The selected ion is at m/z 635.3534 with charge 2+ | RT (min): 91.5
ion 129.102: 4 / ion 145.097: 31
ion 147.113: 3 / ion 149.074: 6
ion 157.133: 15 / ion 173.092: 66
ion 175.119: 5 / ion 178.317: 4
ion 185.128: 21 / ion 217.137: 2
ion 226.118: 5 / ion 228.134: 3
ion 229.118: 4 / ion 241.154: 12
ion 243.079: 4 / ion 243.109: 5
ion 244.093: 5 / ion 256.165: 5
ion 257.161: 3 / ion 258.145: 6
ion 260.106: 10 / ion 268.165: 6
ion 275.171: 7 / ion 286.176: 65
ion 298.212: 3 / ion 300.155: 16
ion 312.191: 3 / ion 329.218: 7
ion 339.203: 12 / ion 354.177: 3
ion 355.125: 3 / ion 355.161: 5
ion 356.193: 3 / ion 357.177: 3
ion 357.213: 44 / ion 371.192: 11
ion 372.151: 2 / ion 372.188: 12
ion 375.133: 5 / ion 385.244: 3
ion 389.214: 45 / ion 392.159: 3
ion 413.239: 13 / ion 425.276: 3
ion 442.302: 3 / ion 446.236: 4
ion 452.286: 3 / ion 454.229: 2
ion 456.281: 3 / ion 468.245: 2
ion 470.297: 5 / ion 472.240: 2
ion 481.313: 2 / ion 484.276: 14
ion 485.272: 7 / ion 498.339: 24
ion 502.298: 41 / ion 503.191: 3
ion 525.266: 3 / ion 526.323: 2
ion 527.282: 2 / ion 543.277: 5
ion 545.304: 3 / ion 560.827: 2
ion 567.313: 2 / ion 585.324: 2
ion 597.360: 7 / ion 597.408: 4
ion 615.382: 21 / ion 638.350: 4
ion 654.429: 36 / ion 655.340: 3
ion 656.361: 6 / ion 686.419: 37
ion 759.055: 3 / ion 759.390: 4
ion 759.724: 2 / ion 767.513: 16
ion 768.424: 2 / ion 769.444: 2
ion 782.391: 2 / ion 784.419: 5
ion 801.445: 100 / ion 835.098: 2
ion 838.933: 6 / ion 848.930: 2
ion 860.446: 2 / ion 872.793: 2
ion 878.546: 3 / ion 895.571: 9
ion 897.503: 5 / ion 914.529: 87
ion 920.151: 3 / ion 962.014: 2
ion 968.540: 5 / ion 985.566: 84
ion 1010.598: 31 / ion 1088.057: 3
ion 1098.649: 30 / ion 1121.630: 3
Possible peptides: {"MQDQLGVPLLR": 0.90}
PTMs: none
Molecular formula: C55H96N16O16S
Precursor error: +0.9 ppm
Intensity explained: 14%
Backbone bonds with an ion: 7 of 10
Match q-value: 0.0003
What each peak is:
mz,ion
175.119,y1
498.339,y4
597.408,y5
654.429,y6
767.513,y7
895.571,y8
1010.598,y9
260.106,b2
375.133,b3
503.191,b4
481.313,y4-NH3
878.546,y8-NH3
1121.630,y10-NH3
560.827,y10-H2O++
243.079,b2-NH3
Probably co-isolated: TALAIDAIINQK/2 at m/z 635.87, with y1 147.113, b2 173.092, y2 275.171, b3 286.176, b4 357.213, y3 389.214, b5 470.297, y4 502.298, b6 585.324, y5 615.382, b7 656.361, y6 686.419, b8 769.444, y7 801.445, y8 914.529, y9 985.566, y10 1098.649

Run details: Conditions of this sample: organism: Homo sapiens; method: Orbitrap Fusion Lumos, trypsin digest, EThcD. Protein cleavage by trypsin. Fragmentation was done with HCD.